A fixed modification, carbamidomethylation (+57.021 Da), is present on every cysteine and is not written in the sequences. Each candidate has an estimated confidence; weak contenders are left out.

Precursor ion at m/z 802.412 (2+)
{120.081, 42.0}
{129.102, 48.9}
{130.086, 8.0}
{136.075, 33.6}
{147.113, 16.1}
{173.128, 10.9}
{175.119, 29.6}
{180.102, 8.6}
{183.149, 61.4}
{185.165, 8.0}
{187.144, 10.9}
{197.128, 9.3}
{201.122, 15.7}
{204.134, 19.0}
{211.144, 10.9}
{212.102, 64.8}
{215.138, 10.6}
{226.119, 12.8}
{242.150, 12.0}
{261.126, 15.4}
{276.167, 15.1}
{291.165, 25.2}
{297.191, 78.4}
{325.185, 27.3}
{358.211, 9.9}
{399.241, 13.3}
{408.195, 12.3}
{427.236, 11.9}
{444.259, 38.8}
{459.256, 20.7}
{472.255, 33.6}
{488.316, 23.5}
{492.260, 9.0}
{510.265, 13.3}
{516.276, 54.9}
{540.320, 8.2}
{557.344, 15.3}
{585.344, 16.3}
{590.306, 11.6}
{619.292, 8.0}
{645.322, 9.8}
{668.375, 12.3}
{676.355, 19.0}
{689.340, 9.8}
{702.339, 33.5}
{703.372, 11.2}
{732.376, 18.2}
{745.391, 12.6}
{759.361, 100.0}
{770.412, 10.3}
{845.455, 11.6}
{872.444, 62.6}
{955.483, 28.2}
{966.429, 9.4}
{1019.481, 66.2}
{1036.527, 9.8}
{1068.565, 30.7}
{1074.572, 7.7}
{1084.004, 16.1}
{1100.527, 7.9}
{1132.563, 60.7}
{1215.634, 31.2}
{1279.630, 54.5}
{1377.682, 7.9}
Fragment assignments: 120.08 immonium F | 129.10 y1-H2O | 130.09 y1-NH3 | 147.11 y1 | 183.15 internal PI-CO | 204.13 y2 | 211.14 internal PI | 212.10 b3 | 226.12 internal GPA | 261.13 internal LM[+15.9949] | 291.17 y3 | 297.19 a4 | 325.19 b4 | 358.21 internal PIF | 408.20 internal FLM[+15.9949] | 444.26 a5 | 459.26 y5 | 472.26 b5 | 516.28 y6 | 557.34 a6 | 585.34 b6 | 645.32 y7 | 668.38 b7-CH4SO | 702.34 y8 | 732.38 b7 | 745.39 y15^2 | 759.36 y9 | 770.41 precursor-CH4SO^2 | 845.46 b8 | 872.44 y10 | 955.48 y11-CH4SO | 1019.48 y11 | 1068.57 y12-CH4SO | 1132.56 y12 | 1215.63 y13-CH4SO | 1279.63 y13
Best match: GGPIFLM[+15.9949]IGGEGPASGK
Est. probability: 99%
Modified residues: oxidation on M7 | Formula: C71H114N18O22S | Protein: Serine protease K12H4.7 (A0A7M7QNF4) | Location: 79-95 | Organism: Nasonia vitripennis | Measured neutral mass: 1602.809 Da

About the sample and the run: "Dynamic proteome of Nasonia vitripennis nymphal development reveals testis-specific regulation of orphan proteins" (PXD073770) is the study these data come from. Sample from Nasonia vitripennis. The protein sample was treated with trypsin for digestion. Note that the instrument was Q Exactive HF.